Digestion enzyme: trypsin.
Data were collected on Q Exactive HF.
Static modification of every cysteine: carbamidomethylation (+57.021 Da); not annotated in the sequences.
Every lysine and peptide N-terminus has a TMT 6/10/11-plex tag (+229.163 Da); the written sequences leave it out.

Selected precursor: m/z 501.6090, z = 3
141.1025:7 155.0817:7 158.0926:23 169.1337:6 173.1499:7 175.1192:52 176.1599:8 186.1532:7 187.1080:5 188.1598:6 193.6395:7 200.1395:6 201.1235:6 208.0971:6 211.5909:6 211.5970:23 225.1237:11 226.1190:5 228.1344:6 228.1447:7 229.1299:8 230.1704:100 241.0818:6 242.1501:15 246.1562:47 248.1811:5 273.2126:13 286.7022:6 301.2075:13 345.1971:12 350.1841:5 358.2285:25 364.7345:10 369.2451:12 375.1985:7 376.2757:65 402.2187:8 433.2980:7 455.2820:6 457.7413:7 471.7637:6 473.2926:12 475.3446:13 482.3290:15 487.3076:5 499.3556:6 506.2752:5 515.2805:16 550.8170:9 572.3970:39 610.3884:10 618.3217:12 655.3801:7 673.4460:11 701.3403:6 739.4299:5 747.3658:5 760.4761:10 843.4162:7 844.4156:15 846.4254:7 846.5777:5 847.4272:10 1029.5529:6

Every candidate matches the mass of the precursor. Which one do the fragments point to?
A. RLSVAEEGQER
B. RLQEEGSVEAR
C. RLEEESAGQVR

B, i.e. RLQEEGSVEAR.

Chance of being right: 99%
Ion assignments: y1+ 175.1192, y2+ 246.1562, y3+ 375.1985, y6+ 618.3217, y7+ 747.3658, b1++ 193.6395, b2+ 499.3556, b6++ 471.7637, b7+ 1029.5529, b7++ 515.2805, y1-NH3+ 158.0926, y2-H2O+ 228.1447, y2-NH3+ 229.1299, b2-NH3+ 482.3290, b3-NH3+ 610.3884, b4-NH3+ 739.4299, b7-H2O++ 506.2752, tag ion 230.1704